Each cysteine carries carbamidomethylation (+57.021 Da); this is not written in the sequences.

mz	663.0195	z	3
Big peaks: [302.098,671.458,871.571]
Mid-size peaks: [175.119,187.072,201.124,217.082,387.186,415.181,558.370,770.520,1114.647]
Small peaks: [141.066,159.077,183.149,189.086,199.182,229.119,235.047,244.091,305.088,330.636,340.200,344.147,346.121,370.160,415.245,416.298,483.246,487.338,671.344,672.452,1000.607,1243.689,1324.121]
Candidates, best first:
1. ADDLISEENETVLAALKR: firm
Modifications: none
Molecular formula: C84H143N23O32
Calculated monoisotopic mass: 1986.0269 Da
Error: +4.9 ppm
Bond coverage: 13 of 17
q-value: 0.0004
Source protein: Cytochrome b-c1 complex subunit 7 (SMACR_05539, A0A8S9A0W8)
Position in protein: 40-57
Organism: Sordaria macrospora
Annotation:
- 159.077: a2+
- 175.119: y1+
- 187.072: b2+
- 189.086: int. SE-CO
- 201.124: int. IS
- 217.082: int. SE
- 229.119: int. DL
- 244.091: int. EN
- 302.098: b3+
- 344.147: int. DDL
- 346.121: int. SEE
- 387.186: a4+
- 415.181: b4+
- 416.298: y3+
- 487.338: y4+
- 558.370: y5+
- 671.458: y6+
- 770.520: y7+
- 871.571: y8+
- 1000.607: y9+
- 1114.647: y10+
- 1243.689: y11+

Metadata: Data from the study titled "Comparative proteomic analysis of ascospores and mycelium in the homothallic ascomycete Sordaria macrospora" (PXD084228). The biological source of the sample is Sordaria macrospora. Sample details: genotype: wild type; medium: SWG medium. The peptides come from proteins digested with trypsin. Spectra from Q Exactive HF, fragmentation method HCD.